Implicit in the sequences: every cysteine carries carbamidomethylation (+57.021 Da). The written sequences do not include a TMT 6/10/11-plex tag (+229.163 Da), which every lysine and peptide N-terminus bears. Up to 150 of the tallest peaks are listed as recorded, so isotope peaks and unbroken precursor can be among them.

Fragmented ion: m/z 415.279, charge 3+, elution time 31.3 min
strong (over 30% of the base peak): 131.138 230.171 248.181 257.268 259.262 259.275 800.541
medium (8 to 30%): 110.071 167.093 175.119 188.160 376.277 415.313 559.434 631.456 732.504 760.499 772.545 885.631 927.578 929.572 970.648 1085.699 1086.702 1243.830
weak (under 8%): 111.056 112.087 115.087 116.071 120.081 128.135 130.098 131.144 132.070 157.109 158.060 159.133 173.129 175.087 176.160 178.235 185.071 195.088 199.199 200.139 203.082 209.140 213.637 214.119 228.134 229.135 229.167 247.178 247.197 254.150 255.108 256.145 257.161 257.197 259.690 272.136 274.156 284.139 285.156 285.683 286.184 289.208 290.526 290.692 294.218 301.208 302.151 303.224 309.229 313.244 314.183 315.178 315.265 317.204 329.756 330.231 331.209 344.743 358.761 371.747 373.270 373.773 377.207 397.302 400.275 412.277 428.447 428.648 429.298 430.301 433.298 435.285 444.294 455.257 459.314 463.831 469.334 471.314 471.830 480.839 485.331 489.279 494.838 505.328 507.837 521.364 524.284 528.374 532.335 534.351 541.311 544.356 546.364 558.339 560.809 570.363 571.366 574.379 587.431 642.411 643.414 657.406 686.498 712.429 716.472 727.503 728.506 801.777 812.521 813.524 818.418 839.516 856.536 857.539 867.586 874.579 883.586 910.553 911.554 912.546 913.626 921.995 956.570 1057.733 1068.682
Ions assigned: 230.171 tag ion, 131.138 reporter ion, 800.541 b3+, 1243.830 parent+, 970.648 b5+, 175.119 y1+, 885.631 a4+, 559.434 a1+, 772.545 a3+, 913.626 b4+, 657.406 y6+, 686.498 b2+, 558.339 y5+, 294.218 b1++, 541.311 y5-NH3+, 331.209 y3+, 131.144 reporter ion, 444.294 y4+, 112.087 imm. R-NH3, 314.183 y3-NH3+, 128.135 reporter ion, 257.161 y2-NH3+, 157.109 y1-H2O+, 587.431 b1+
Peptide: KVNLGVR (90%)
Chemical formula: C50[13C]8H104N14[15N]2O13; Calculated monoisotopic mass: 1242.8178 Da; Cleavages seen: 6 of 6; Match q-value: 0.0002; Source protein: Uracil permease (pyrP, P39766); Position in protein: 5-11; Measured neutral mass: 1242.815 Da; Residues whose order the peaks leave open: none

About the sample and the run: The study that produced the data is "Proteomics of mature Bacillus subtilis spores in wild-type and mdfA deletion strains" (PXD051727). The sample material stems from Bacillus subtilis PY79. Digestion: trypsin. Acquisition instrument: Orbitrap Fusion.